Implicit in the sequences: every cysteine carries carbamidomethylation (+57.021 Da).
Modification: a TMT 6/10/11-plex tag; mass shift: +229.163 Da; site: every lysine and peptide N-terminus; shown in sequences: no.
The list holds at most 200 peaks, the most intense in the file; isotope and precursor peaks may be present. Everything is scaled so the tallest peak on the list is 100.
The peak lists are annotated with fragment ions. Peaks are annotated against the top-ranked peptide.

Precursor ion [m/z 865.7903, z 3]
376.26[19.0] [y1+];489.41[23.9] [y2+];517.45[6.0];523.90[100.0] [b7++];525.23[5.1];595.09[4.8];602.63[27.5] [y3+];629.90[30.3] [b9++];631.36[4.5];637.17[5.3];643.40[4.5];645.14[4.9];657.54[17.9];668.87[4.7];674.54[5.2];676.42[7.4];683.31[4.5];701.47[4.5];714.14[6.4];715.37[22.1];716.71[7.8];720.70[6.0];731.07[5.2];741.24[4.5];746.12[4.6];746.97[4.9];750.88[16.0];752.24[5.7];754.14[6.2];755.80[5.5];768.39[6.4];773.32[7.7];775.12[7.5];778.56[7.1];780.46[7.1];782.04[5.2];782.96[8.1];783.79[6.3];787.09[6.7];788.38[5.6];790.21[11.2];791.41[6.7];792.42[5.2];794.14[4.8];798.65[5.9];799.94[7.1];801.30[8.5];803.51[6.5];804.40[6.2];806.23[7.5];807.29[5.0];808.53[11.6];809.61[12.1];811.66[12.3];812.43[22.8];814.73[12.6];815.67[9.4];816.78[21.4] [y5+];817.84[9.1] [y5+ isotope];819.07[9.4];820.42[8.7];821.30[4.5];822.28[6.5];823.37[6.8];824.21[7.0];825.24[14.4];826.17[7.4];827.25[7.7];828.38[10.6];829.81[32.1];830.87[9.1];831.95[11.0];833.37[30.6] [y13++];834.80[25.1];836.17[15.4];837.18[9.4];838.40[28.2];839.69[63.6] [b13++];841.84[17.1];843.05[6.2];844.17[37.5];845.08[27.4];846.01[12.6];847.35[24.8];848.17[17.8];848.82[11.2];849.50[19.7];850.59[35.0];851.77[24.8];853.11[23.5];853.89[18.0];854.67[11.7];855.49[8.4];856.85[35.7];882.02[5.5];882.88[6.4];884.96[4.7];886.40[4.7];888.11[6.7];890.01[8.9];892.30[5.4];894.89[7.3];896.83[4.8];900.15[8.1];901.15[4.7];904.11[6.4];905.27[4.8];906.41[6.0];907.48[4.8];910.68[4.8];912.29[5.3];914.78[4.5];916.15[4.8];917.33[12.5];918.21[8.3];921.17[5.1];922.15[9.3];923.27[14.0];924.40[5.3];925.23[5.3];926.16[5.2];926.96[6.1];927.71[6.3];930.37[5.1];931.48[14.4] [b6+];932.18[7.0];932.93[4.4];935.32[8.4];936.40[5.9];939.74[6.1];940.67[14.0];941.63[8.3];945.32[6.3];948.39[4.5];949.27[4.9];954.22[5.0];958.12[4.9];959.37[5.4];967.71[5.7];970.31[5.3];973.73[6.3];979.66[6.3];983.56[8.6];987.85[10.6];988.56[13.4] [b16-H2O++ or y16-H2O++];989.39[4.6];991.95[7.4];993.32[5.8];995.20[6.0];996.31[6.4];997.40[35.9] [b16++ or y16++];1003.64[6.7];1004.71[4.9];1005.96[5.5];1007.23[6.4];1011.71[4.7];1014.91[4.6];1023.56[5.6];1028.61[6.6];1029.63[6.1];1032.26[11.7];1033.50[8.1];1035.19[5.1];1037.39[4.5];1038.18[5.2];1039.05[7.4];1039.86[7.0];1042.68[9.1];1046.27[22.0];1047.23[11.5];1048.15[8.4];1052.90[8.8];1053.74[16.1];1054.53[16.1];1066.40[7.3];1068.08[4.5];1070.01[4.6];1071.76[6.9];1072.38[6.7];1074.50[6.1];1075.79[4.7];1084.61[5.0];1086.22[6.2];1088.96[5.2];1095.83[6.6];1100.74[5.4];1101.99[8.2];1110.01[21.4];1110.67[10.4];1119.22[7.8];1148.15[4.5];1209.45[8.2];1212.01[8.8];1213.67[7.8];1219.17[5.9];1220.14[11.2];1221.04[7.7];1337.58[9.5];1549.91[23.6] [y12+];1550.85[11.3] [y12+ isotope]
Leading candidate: ERSESLDPDSSMDTTLILK, probability 0.99
Mods: only the fixed ones | Elemental formula: C104[13C]8H189N25[15N]2O40S | Theoretical neutral mass: 2594.3515 Da | Error: -0.9 ppm | Share of listed intensity explained: 20% | Bonds covered: 8 of 18 | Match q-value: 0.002 | Protein: Centrosomal protein of 170 kDa (CEP170, Q5SW79) | Precursor neutral mass: 2594.349 Da | Order not fixed by the main ion series: E1-L6, P8-D9, S10-D13, T15-L16

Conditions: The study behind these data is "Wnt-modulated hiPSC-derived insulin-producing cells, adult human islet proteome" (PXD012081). Organism: Homo sapiens. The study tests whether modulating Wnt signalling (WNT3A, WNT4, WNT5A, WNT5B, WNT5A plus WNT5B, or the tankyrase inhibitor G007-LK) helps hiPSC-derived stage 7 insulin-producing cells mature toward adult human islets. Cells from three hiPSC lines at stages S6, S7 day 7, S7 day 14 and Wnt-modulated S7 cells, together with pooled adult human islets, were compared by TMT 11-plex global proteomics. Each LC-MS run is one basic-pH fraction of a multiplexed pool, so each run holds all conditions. Experimental condition: run type: fraction series; material: hiPSC-derived pancreatic endocrine cells and adult pancreatic islets (mixed in TMT pool); extract: basic pH reversed-phase peptide fraction. Cleaved with trypsin. Spectra from Orbitrap Fusion, fragmentation method CID. Fragments were measured at unit resolution, so match them within 0.5 m/z.